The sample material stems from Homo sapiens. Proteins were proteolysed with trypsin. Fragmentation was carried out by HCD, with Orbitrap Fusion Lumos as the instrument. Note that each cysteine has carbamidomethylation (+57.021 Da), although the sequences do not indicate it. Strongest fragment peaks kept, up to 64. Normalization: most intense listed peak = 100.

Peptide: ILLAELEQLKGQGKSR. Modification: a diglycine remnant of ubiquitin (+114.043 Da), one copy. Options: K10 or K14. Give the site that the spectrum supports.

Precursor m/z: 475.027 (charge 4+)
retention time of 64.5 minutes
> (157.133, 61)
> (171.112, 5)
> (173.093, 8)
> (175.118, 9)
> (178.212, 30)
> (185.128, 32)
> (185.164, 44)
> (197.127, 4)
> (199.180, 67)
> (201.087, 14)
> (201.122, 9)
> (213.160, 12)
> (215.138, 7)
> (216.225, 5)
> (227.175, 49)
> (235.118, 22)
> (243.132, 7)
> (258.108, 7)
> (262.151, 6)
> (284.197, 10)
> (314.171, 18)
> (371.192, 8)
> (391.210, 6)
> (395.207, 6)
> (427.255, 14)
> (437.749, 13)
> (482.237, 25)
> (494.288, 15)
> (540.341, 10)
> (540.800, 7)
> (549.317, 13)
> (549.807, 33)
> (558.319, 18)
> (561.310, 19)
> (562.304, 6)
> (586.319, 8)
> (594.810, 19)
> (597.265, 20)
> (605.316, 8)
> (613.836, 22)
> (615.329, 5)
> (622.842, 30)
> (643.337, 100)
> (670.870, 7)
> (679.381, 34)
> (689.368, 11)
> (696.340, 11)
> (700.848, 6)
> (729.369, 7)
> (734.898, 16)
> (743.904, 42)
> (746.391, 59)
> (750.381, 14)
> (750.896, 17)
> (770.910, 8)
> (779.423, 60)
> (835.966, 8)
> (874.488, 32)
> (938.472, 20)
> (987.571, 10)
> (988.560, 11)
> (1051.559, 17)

Compatible with y4 at 561.310, y5 at 689.368 and y6 at 746.391: K14. Not compatible: K10. The modification is on K14: ILLAELEQLKGQGK(gg)SR.

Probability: 0.99
Ions assigned: 199.180 -> a2, 157.133 -> int(LA-CO), 779.423 -> y13++, 746.391 -> y6, 227.175 -> b2, 743.904 -> y12++, 679.381 -> y11++, 549.807 -> y9-NH3++, 874.488 -> y7, 185.128 -> int(LA), 622.842 -> y10++, 613.836 -> y10-H2O++, 561.310 -> y4, 314.171 -> int(LAE), 558.319 -> y9++, 734.898 -> y12-H2O++, 494.288 -> y8++, 427.255 -> int(LLAE), 201.087 -> int(AE), 437.749 -> y7++, 549.317 -> y9-H2O++, 689.368 -> y5, 540.341 -> b5, 987.571 -> y8, 175.118 -> y1, 770.910 -> y13-NH3++, 173.093 -> int(AE-CO), 371.192 -> int(LEQ), 835.966 -> y14++, 258.108 -> int(EQ), 729.369 -> y6-NH3, 670.870 -> y11-NH3++, 243.132 -> int(EL), 215.138 -> int(EL-CO), 262.151 -> y2